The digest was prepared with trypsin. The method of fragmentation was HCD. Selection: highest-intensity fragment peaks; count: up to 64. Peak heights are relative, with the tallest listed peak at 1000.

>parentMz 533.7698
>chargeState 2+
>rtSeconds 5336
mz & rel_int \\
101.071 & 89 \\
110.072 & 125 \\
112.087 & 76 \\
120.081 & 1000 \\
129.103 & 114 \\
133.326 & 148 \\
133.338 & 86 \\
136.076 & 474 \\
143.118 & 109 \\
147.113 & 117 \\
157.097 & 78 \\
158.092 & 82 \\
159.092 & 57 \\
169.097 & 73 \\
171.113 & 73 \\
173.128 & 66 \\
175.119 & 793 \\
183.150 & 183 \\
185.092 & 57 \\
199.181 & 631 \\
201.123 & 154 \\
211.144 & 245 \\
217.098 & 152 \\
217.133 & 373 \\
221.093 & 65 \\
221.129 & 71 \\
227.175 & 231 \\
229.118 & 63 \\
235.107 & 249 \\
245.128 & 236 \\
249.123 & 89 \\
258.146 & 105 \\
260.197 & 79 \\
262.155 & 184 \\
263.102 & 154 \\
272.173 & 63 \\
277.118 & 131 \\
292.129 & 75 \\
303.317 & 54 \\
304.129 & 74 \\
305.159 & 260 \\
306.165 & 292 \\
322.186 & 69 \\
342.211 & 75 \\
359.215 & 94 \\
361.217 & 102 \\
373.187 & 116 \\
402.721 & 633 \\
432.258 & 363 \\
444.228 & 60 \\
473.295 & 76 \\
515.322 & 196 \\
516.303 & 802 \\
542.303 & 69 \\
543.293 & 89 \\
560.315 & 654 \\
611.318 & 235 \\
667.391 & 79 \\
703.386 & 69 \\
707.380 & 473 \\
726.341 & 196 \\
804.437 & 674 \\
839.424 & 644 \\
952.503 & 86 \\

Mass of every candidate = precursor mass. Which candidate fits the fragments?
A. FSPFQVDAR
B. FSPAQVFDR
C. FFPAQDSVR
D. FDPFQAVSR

D. Matches (b and y ions) = 2 for A, 2 for B, 2 for C and 9 for D.

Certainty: 99%
Interpreted peaks: 101.071: immonium Q, 112.087: immonium R-NH3, 120.081: immonium F, 143.118: internal-AV-CO, 158.092: y1-NH3, 171.113: internal-AV, 175.119: y1, 235.107: a2, 245.128: y2-NH3, 258.146: internal-AVS, 262.155: y2, 263.102: b2, 361.217: y3, 373.187: internal-PFQ, 402.721: y7++, 432.258: y4, 542.303: y5-H2O, 543.293: y5-NH3, 560.315: y5, 707.380: y6, 804.437: y7
Another precursor seems to contribute: IILDFTTSR/2 at m/z 533.30, with 227.175: b2, 611.318: y5, 726.341: y6, 839.424: y7, 952.503: y8